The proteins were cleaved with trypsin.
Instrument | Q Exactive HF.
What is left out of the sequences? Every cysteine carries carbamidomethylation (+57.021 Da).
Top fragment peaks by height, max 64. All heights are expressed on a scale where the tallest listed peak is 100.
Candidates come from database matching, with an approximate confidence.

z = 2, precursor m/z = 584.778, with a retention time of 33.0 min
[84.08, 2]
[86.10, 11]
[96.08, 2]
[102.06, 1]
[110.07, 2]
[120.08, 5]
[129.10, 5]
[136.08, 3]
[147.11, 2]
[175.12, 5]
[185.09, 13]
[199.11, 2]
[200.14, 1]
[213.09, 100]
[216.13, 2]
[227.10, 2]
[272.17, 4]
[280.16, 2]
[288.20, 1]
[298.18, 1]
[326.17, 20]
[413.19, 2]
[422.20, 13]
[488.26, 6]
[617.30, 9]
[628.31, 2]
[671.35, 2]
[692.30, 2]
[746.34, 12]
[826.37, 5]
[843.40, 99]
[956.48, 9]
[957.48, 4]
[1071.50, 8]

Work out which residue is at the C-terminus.
Arginine, R.

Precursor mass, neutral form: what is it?
Evaluating 2 × (m/z − 1.00728) gives 1167.541 Da.

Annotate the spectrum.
{"y1 +R": 175.12, "y4 +NQA": 488.26, "y5 +E": 617.30, "y6 +E": 746.34, "y7 +P": 843.40, "y7(2+)": 422.20, "y8 +L": 956.48, "y9 +D": 1071.50, "b2 +PD": 213.09, "b3 +L": 326.17, "y7-17": 826.37, "y7-18(2+)": 413.19, "a2": 185.09, "a3": 298.18, "int PE-28": 199.11, "int PE": 227.10, "Imm-L/I": 86.10, "Imm-E": 102.06}

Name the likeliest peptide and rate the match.
1. PDLPEENQAR (good, 90%)

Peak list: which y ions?
y1, y4, y5, y6, y7, y8 and y9.